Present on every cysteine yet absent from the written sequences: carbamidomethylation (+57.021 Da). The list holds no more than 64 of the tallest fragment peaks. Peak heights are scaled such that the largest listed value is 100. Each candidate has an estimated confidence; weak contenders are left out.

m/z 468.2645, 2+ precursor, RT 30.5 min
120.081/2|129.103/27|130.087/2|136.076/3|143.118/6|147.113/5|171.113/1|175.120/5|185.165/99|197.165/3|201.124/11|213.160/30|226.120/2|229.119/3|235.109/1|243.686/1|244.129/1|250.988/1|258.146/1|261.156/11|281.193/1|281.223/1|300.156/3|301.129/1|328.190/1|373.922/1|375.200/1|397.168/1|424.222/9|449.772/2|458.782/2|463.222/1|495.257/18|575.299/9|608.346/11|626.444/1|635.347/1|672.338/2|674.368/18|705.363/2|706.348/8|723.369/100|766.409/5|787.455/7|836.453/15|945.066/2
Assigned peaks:
y1 +K	147.113
y2 +N	261.156
y3 +Y	424.222
y4 +A	495.257
y5 +L	608.346
y6 +N[+0.9840]	723.369
y7 +L	836.453
b2 +VL	213.160
b3 +N[+0.9840]	328.190
y1-18	129.103
y1-17	130.087
y2-17	244.129
y6-17	706.348
a2	185.165
internal LN[+0.9840]-28	201.124
internal LN[+0.9840]	229.119
internal AY	235.109
internal N[+0.9840]LA	300.156
internal N[+0.9840]LAY	463.222
Y immonium	136.076
Proposed sequence: VLN[+0.9840]LAYNK
ID confidence: 99%
PTMs: deamidation on N3; Chemical formula: C43H70N10O13; Bond coverage: 7 of 7; Source protein: Toll-like receptor 5 (TLR5, O60602); Protein's organism: Homo sapiens; Observed mass: 934.514 Da

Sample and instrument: Biological source: Homo sapiens. The digesting enzyme was trypsin. The peptide ions were fragmented by HCD.